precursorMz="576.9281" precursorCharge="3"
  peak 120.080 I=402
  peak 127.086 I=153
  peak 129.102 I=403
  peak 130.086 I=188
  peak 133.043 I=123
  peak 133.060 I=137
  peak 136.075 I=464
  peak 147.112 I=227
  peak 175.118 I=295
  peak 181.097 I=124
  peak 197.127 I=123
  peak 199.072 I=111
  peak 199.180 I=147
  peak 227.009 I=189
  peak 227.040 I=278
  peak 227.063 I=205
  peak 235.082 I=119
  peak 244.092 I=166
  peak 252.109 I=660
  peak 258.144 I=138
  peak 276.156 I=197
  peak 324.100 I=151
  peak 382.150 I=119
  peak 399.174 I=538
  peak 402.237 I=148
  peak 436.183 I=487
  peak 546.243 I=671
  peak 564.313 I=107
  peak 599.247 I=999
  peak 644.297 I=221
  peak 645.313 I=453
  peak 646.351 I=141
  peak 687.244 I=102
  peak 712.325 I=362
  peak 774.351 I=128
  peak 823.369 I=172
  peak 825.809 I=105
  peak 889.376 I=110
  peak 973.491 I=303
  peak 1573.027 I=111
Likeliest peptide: [Carbamidomethyl]-GHFFVEDQIYC[Carbamidomethyl]EK
Assignment confidence: 70%
Next best: GH[Carbamidomethyl]FFVEDQIYC[Carbamidomethyl]EK - 5%
The peaks do not settle the modification site.
Neutral mass: 1727.762 Da
Peaks accounted for under the best match: y1 (147.112); y2 (276.156); y3 (436.183); y4 (599.247); y5 (712.325); b2 (252.109); b3 (399.174); b4 (546.243); b5 (645.313); b6 (774.351); b7 (889.376); y1-H2O (129.102); y1-NH3 (130.086); y2-H2O (258.144); y6-NH3 (823.369); int(DQ) (244.092); int(YC[Carbamidomethyl]) (324.100); imm F (120.080); imm C(cam) (133.043); imm Y (136.075)

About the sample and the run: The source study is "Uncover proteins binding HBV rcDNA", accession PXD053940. Sample source (organism): Homo sapiens. Sample details: strain: HepG2-NTCP-K7; material: cell extract; time: 5 min; extract: streptavidin bead pull-down, urea elution. Proteolysis: trypsin. The measurements used Orbitrap Exploris 480 as the mass spectrometer and HCD for fragmentation.